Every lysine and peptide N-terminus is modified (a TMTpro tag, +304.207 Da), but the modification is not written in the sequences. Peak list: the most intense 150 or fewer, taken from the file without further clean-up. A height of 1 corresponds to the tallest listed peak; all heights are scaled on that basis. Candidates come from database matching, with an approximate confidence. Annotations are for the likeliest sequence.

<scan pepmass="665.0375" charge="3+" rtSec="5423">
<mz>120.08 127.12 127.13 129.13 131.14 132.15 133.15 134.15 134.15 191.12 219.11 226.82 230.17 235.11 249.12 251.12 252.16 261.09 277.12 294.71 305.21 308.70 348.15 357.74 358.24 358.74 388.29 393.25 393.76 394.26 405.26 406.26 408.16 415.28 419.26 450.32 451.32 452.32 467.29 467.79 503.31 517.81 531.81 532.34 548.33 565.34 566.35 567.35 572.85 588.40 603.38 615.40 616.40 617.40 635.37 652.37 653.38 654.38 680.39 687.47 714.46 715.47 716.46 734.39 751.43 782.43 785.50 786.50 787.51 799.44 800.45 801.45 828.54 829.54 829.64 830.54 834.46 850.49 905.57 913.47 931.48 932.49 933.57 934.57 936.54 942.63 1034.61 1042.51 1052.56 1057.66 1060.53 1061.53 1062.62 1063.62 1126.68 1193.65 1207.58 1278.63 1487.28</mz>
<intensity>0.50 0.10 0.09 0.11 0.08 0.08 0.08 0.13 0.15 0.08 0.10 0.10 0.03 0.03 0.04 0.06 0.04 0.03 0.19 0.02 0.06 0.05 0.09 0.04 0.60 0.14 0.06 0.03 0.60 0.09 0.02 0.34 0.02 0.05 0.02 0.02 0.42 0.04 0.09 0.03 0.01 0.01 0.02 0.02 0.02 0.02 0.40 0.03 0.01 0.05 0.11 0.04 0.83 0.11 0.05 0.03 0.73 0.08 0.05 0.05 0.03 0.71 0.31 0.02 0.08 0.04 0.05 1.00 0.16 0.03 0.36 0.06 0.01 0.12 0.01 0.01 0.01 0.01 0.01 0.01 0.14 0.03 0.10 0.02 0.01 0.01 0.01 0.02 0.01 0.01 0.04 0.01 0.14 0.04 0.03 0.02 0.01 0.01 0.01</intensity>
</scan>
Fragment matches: b5 (786.50); b3 (616.40); y3 (653.38); b4 (715.47); Imm-F (120.08); y1 (451.32); y2 (566.35); y4 (800.45); b1 (406.26); int(FE) (277.12); b5 iso1 (787.51); reporter (134.15); b7 (1062.62); y5 (931.48); reporter (134.15); reporter (129.13); b3 iso1 (617.40); int(AF) (219.11); reporter (127.12); b6 (933.57); int(AFE) (348.15); reporter (127.13); reporter (133.15); reporter (132.15); int(AF-CO) (191.12); reporter (131.14); y3 iso1 (654.38); tag ion (305.21); y4 iso1 (801.45); a4 (687.47); a3 (588.40); y3-H2O (635.37); y4-H2O (782.43); y6 (1060.53); int(FE-CO) (249.12); y1 iso1 (452.32); b7 iso1 (1063.62); y5 iso1 (932.49); int(FS) (235.11); y2 iso1 (567.35); int(EM) (261.09); b8 (1193.65); int(FEM) (408.16); b6 iso1 (934.57); y6-H2O (1042.51); y2-H2O (548.33); a7 (1034.61); y5-H2O (913.47); a6 (905.57); y6 iso1 (1061.53); b2 (503.31); y8 (1278.63)
Suggested sequence: TPLVAFEMFSDK, probability 99%
Mods: only the fixed ones | Molecular formula: C80[13C]14H147N15[15N]4O25S | Calculated monoisotopic mass: 1992.0887 Da | Precursor mass error: +1.0 ppm | Matched intensity: 72% | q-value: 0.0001 | Taxon: Bdellovibrio bacteriovorus | Observed mass: 1992.091 Da | Order not shown by the fragments: none
Likely interfering peptide: NLALLLDSVANDK/3 at m/z 665.40, with b2 (532.34); b3 (603.38); y3 (680.39); b4 (716.46); y4 (751.43); b5 (829.54); y5 (850.49); b6 (942.63); y7 (1052.56); b7 (1057.66)

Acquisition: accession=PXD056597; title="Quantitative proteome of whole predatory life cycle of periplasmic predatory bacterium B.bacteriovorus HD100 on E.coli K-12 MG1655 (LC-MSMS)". In terms of species, the sample is from Bdellovibrio bacteriovorus HD100. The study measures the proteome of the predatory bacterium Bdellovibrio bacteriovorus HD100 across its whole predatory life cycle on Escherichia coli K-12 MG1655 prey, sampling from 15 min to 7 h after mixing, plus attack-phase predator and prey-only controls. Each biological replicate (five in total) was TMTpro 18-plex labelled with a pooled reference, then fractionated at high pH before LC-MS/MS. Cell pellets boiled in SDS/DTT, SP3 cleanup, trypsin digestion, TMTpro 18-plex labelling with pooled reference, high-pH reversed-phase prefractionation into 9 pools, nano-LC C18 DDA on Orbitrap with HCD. Conditions of this sample: strain: HD100 and K-12 MG1655; material: cell pellet; genotype: wild type; medium: Ca/HEPES buffer. Digested with trypsin. For these measurements the instrument was Orbitrap Fusion Lumos.